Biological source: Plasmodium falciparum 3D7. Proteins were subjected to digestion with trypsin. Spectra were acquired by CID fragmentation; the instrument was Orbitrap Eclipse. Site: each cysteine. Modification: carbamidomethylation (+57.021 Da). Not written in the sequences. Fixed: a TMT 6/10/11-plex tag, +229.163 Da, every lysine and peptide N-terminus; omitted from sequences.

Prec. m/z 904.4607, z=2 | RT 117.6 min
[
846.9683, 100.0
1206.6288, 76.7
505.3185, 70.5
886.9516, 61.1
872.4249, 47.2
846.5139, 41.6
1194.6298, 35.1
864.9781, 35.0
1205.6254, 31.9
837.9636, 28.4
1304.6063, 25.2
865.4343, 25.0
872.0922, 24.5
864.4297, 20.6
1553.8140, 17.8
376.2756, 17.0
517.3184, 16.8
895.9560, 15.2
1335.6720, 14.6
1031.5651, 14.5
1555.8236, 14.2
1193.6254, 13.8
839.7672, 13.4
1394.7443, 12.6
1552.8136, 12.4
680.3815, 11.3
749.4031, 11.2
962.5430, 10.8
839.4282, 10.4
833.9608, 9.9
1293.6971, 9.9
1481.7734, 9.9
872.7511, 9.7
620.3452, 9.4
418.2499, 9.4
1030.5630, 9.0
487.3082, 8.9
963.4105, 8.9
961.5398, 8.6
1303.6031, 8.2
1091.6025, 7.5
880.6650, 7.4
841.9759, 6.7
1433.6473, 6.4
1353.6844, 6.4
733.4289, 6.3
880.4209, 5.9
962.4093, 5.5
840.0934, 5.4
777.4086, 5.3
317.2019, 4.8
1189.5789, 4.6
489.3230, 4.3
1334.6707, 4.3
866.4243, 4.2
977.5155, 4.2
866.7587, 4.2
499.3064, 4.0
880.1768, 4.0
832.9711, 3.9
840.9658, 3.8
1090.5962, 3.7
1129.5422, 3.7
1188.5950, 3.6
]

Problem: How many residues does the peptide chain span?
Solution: Residues: 11.

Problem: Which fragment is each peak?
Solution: {"b_1+": 317.2019, "y_1+": 376.2756, "b_2+": 418.2499, "y_2-H2O+": 487.3082, "a_3+": 489.3230, "b_3-H2O+": 499.3064, "y_2+": 505.3185, "b_3+": 517.3184, "y_3+": 620.3452, "b_4+": 680.3815, "y_4+": 733.4289, "b_5-H3PO4+": 749.4031, "y_5+": 846.5139, "b_6-H3PO4+": 864.4297, "y_6+": 961.5398, "b_6+": 962.4093, "b_7-H3PO4+": 977.5155, "y_7-H3PO4+": 1030.5630, "b_8-H3PO4+": 1090.5962, "y_8-H3PO4+": 1193.6254, "b_9-H3PO4+": 1205.6254, "b_9+": 1303.6031, "b_10-H3PO4+": 1334.6707}

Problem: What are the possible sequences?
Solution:
  STVYS[Phospho]DLLDEK (prob. 0.99)

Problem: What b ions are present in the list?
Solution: b1, b2, b3, b4, b6 and b9.

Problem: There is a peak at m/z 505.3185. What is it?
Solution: m/z: 505.3185 | Ion: y_2+ | Description: the last 2 residues (EK), charge 1+

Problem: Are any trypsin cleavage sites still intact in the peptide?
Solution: No missed cleavages.